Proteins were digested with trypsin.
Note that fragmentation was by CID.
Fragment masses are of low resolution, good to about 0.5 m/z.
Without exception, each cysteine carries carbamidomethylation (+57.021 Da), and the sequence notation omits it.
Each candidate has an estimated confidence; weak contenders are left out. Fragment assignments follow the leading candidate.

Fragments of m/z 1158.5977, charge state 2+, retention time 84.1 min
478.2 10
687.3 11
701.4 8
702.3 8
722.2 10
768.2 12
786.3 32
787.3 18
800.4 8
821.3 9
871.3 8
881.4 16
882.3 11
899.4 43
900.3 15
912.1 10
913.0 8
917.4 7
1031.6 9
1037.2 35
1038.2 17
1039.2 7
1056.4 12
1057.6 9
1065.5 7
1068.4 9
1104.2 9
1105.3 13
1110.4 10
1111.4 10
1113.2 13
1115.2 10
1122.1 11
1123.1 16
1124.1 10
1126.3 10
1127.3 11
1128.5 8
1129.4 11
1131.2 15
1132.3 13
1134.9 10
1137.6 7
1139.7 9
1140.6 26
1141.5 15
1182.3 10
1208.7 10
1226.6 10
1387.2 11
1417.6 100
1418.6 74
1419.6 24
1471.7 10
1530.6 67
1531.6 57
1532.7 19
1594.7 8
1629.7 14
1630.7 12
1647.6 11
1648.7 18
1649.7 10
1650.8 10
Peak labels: 478.2 [y4] | 722.2 [y6] | 821.3 [y7] | 1417.6 [y13] | 1530.6 [y14] | 1629.7 [y15] | 687.3 [b6] | 786.3 [b7] | 899.4 [b8] | 1594.7 [b15] | 917.4 [y8-NH3] | 768.2 [b7-H2O] | 881.4 [b8-H2O] | 871.3 [a8] | 787.3 [b7 isotope] | 882.3 [b8-H2O isotope] | 900.3 [b8 isotope] | 1418.6 [y13 isotope] | 1531.6 [y14 isotope] | 1630.7 [y15 isotope]
Ranked matches:
#1 TDEDLLVLPTDAVLVEDPSFK | 90%
Mass error: +1.0 ppm | Order not shown by the fragments: T1-L6, P9-L14, E16-D17, P18-K21